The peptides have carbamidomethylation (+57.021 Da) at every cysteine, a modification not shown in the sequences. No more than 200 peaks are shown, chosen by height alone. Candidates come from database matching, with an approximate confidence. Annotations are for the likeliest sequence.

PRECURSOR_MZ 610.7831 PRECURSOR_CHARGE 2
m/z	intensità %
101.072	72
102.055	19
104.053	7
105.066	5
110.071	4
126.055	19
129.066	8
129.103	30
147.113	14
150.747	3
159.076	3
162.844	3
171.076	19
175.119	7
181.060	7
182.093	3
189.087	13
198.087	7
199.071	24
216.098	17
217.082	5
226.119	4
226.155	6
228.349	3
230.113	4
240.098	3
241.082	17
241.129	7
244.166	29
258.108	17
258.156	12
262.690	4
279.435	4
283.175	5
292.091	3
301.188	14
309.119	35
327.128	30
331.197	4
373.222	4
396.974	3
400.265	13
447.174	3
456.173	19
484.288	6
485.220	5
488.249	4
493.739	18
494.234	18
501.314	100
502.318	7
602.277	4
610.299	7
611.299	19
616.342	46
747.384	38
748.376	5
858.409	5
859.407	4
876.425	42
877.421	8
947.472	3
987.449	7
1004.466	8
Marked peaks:
m/z 147.113: y1+ +K
m/z 244.166: y2+ +P
m/z 400.265: y3+ +R
m/z 501.314: y4+ +T
m/z 616.342: y5+ +D
m/z 747.384: y6+ +M
m/z 876.425: y7+ +E
m/z 217.082: b2+ +ES
m/z 129.103: y1-H2O+
m/z 226.155: y2-H2O+
m/z 484.288: y4-NH3+
m/z 858.409: y7-H2O+
m/z 987.449: y8-NH3+
m/z 493.739: y8-H2O++
m/z 494.234: y8-NH3++
m/z 199.071: b2-H2O+
m/z 327.128: b3-H2O+
m/z 456.173: b4-H2O+
m/z 102.055: a1+
m/z 189.087: a2+
m/z 198.087: int. SQ-H2O
m/z 216.098: int. SQ
m/z 230.113: int. QE-CO
m/z 240.098: int. QE-H2O
m/z 258.108: int. QE
m/z 258.156: int. TR
m/z 101.072: imm(Q)
m/z 104.053: imm(M)
m/z 502.318: y4+ isotope
m/z 859.407: y7-H2O+ isotope
m/z 877.421: y7+ isotope
Leading candidate: ESQEMDTRPK (0.99)
Modifications: none | Chemical formula: C48H81N15O20S | Calculated mass: 1219.5503 Da | Error: +1.1 ppm | Explained intensity: 72% | Backbone bonds with an ion: 8 of 9 | Source protein: Adaptin ear-binding coat-associated protein 1 (NECAP1, A0ABI7Y0W4) | Protein's organism: Felis catus | Neutral mass: 1219.552 Da

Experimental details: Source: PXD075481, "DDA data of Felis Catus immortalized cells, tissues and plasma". The sample is from Felis catus. Experimental condition: material: brain tissue; health: healthy. Proteolytic enzyme: trypsin. Spectra from Q Exactive HF, fragmentation method HCD.